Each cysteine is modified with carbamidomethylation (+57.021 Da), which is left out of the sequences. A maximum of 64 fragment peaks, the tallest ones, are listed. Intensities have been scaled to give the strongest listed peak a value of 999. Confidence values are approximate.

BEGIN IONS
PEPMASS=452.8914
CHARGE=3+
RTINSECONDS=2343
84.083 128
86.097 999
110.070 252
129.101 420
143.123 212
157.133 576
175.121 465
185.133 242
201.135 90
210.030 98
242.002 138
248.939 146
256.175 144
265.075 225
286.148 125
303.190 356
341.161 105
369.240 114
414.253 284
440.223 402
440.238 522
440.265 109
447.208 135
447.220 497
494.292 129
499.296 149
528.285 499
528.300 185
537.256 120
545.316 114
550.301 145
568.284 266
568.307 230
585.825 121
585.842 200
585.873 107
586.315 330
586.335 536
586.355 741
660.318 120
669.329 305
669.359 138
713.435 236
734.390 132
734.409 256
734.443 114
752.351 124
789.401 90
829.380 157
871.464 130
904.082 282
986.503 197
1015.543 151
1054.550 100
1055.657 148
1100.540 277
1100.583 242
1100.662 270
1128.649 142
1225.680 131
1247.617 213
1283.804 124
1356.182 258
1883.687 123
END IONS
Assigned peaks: 110.070 -> immonium H, 175.121 -> y1, 256.175 -> b2, 286.148 -> y2-NH3, 414.253 -> b4, 440.238 -> y3, 447.220 -> p-NH3^3, 528.285 -> b5, 568.284 -> y4, 829.380 -> y6
Top hit: RVTGNCTQHQR
How sure: very strong, 99%
Modified residues: only the fixed ones
Mass error: +3.5 ppm
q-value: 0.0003
Source protein: Small ribosomal subunit protein bS18 (rpsR, A0A2U8NPS7)
Residues the ladder does not order: R1-V2, T3-G4, C6-T7, H9-Q10

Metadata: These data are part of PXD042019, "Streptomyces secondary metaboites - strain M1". Species: Streptomyces globisporus. Experimental condition: strain: M1 (rhizosphere isolate); material: mycelium (intracellular proteins); time: 3 days; extract: tryptic/Lys-C peptides of TCA-precipitated protein. Proteins were proteolysed with trypsin. The instrument was TripleTOF 5600.